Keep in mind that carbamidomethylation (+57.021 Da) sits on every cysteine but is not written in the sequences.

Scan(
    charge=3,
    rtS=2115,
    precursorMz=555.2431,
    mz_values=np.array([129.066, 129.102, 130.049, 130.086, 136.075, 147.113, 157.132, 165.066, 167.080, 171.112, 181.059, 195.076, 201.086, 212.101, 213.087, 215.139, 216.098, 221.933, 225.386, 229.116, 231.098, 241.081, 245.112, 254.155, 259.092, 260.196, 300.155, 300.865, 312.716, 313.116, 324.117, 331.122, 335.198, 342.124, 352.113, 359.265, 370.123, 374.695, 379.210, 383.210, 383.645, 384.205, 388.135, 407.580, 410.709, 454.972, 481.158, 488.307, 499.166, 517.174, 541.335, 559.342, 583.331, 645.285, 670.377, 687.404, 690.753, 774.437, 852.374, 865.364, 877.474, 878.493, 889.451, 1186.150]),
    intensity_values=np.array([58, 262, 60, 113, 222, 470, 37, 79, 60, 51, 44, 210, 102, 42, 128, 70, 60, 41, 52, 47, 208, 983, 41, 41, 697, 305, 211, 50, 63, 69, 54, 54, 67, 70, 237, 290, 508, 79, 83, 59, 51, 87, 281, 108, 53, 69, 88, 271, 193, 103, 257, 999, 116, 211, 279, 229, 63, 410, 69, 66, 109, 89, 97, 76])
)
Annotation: [(147.11, "y1 +K"), (260.20, "y2 +L"), (359.27, "y3 +V"), (488.31, "y4 +E"), (559.34, "y5 +A"), (687.40, "y6 +Q"), (774.44, "y7 +S"), (889.45, "y8 +D"), (259.09, "b2 +EE"), (388.14, "b3 +E"), (517.17, "b4 +E"), (129.10, "y1-H2O"), (130.09, "y1-NH3"), (541.34, "y5-H2O"), (670.38, "y6-NH3"), (335.20, "y6-H2O++"), (379.21, "y7-NH3++"), (241.08, "b2-H2O"), (370.12, "b3-H2O"), (499.17, "b4-H2O"), (231.10, "a2"), (201.09, "AE internal"), (216.10, "SQ internal"), (229.12, "EV internal"), (300.16, "AEV internal"), (313.12, "DSQ-H2O internal"), (331.12, "DSQ internal")]
Top candidate: EEEEEEDSQAEVLK - secure, 99%
Elemental formula: C67H106N16O33 | Calculated mass: 1662.7108 Da | Precursor error: -2.0 ppm | Share of listed intensity explained: 71% | Neutral mass: 1662.707 Da

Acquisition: The sample analysed here came from Homo sapiens. Fragmentation type: HCD.